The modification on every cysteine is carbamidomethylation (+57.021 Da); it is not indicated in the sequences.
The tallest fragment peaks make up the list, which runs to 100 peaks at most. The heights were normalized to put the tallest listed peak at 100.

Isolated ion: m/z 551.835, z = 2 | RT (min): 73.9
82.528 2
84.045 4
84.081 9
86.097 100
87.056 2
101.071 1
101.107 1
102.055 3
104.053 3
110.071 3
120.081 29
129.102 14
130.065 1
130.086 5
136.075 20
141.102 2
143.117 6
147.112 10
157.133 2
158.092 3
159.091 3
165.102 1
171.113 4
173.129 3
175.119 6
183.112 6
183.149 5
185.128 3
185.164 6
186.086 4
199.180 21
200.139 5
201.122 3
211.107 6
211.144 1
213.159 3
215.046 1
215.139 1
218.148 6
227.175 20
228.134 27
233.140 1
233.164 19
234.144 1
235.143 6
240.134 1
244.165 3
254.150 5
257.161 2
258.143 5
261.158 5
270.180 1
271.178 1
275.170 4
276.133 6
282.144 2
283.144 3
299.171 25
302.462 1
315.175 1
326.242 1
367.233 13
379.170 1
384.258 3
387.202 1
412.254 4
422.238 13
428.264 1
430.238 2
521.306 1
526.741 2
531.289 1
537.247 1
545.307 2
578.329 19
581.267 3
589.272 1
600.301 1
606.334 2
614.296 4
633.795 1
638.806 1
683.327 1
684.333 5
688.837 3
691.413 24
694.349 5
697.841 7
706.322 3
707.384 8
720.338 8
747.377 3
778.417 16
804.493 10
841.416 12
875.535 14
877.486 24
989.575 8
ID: INALLGVFQK
Est. probability: 99%
Mods: none
Elemental formula: C52H87N13O13
Calculated mass: 1101.6546 Da
Bonds covered: 9 of 9
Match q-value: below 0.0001
Protein match: Exportin-2 (100123062, A0A7M7G7W3)
Residues: 727-736
Taxon: Nasonia vitripennis
Precursor neutral mass: 1101.655 Da
Assigned peaks:
immonium Q-NH3	84.045
immonium K-NH3	84.081
immonium L/I	86.097
immonium N	87.056
immonium Q	101.071
immonium K	101.107
immonium F	120.081
y1-H2O	129.102
y1-NH3	130.086
int. LG-CO	143.117
y1	147.112
int. AL-CO	157.133
int. NA-CO	158.092
int. LG	171.113
int. AL	185.128
int. NA	186.086
a2	200.139
b2-NH3	211.107
b2	228.134
y2-H2O	257.161
y2-NH3	258.143
int. LGV	270.180
a3	271.178
y2	275.170
int. FQ	276.133
b3-NH3	282.144
b3	299.171
a4	384.258
b4	412.254
y3	422.238
y4	521.306
y5	578.329
y6	691.413
y7	804.493
y8	875.535
y9	989.575
Likely also present: ILVATNLFGR/2 at m/z 552.33, with y1 175.119, b2 227.175, b3 326.242, y5 606.334, y6 707.384, y7 778.417, y8 877.486

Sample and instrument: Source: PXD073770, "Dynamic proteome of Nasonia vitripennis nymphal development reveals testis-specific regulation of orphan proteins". Origin (species): Nasonia vitripennis. The peptides come from proteins digested with trypsin. For these measurements the instrument was Q Exactive HF.